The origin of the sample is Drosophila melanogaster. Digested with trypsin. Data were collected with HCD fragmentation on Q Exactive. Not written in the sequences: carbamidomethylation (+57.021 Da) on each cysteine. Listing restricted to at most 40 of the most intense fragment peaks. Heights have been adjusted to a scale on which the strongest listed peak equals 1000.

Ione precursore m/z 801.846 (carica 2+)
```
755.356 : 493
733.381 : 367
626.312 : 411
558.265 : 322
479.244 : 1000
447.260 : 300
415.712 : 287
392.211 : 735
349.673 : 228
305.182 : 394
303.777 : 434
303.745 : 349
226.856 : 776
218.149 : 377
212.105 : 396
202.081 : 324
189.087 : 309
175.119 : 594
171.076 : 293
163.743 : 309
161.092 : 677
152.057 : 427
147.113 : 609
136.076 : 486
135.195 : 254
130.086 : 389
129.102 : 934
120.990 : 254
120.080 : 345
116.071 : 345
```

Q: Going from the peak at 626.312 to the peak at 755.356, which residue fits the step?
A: Subtraction gives 129.044, which matches the residue mass of glutamate (E) (129.043).

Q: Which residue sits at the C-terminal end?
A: K, that is, lysine.

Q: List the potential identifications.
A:
#1 TSDNSNTQEFSSSAK, secure

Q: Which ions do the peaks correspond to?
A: F immonium (120.080), y1-H2O+ (129.102), y1-NH3+ (130.086), y1+ (147.113), a2+ (161.092), b2-H2O+ (171.076), b2+ (189.087), internal NS (202.081), y2+ (218.149), y3+ (305.182), y4+ (392.211), y5+ (479.244), y6+ (626.312), y7+ (755.356)

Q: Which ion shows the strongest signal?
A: mz=479.244; ion=y5+; description=the last 5 residues (SSSAK), charge 1+

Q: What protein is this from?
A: Brahma associated protein 155 kDa (mor, Q9VF03), residues 422 to 436.

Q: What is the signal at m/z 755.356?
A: The m/z 755.356 peak is y7+, meaning the last 7 residues (EFSSSAK), charge 1+.

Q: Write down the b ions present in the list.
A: b2.